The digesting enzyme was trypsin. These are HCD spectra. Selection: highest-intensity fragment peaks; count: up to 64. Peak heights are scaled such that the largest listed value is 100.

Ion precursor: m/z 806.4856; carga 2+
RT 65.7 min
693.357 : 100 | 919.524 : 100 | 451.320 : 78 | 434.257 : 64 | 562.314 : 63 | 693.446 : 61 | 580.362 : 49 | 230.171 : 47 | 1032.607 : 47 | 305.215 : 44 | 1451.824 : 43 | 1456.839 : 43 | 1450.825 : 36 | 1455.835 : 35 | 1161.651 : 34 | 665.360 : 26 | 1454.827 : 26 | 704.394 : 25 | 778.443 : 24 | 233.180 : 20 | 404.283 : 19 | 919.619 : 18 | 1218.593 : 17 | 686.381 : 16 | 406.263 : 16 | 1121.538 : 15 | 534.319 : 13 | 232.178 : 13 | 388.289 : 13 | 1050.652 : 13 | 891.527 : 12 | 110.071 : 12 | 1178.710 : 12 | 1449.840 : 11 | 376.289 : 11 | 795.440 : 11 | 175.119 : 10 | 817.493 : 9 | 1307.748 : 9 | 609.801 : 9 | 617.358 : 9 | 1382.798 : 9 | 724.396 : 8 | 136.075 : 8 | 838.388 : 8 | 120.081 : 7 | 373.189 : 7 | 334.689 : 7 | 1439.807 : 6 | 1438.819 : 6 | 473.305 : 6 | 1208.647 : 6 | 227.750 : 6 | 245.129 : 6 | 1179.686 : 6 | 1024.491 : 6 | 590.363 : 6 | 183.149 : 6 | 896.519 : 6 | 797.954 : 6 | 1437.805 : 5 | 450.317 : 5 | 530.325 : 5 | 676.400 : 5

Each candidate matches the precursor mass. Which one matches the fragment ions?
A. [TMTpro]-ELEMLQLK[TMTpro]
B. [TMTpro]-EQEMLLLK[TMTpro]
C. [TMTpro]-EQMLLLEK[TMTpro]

Chosen: C ([TMTpro]-EQMLLLEK[TMTpro]). The number of matched b and y ions is 4 for A, 6 for B and 12 for C.

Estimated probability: 0.98
Ion assignments: b_3 (693.357) | b_5 (919.524) | y_1 (451.320) | b_1 (434.257) | b_2 (562.314) | y_3 (693.446) | y_2 (580.362) | b_6 (1032.607) | cleaved tag (305.215) | b_7 (1161.651) | a_3 (665.360) | y_5 (919.619) | a_1 (406.263) | a_2 (534.319) | y_6 (1050.652) | a_5 (891.527) | y_7 (1178.710) | internal QML (373.189)